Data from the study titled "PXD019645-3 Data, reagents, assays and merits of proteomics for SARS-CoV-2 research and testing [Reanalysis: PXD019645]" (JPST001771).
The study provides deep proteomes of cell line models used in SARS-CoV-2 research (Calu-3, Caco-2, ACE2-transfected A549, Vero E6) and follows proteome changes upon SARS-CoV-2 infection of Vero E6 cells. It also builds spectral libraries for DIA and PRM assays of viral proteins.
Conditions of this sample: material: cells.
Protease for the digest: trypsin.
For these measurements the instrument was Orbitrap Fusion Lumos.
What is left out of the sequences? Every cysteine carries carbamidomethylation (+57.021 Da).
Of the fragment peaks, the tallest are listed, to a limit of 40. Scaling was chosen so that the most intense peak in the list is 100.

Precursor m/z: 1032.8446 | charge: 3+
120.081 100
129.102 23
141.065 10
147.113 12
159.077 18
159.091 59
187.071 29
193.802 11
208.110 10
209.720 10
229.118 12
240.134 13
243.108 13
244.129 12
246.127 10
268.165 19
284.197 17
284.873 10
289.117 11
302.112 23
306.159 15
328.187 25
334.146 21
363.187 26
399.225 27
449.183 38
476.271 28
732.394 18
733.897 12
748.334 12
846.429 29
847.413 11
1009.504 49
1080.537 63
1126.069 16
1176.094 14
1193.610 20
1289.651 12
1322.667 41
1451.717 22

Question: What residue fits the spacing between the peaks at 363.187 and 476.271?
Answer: Delta = 113.084; match: leucine or isoleucine (L/I) (residue mass 113.084).

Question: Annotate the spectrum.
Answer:
m/z 147.113: y1
m/z 363.187: y3
m/z 476.271: y4
m/z 732.394: y6
m/z 846.429: y7
m/z 1009.504: y8
m/z 1080.537: y9
m/z 1193.610: y10
m/z 1322.667: y11
m/z 187.071: b2
m/z 334.146: b3
m/z 748.334: b6
m/z 847.413: b7
m/z 1126.069: b20^2+
m/z 129.102: y1-H2O
m/z 159.077: a2
m/z 229.118: int. DI
m/z 243.108: int. NQ
m/z 244.129: int. TAA
m/z 284.197: int. IVA
m/z 328.187: int. DIV
m/z 399.225: int. DIVA
m/z 449.183: int. FWD
m/z 120.081: imm(F)
m/z 159.091: imm(W)

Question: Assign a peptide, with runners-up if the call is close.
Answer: GEFWDIVAITAADEKQELAYNQQLSEK
Confidence: high, 99%

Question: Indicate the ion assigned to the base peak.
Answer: The ion at m/z 120.081 is imm(F), corresponding to the immonium ion of phenylalanine.

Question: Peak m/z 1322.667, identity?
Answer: The peak at m/z 1322.667 belongs to y11, i.e. the last 11 residues (ELAYNQQLSEK), charge 1+.

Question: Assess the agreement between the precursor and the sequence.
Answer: theoretical_mz=1032.8435; error=+1.0 ppm.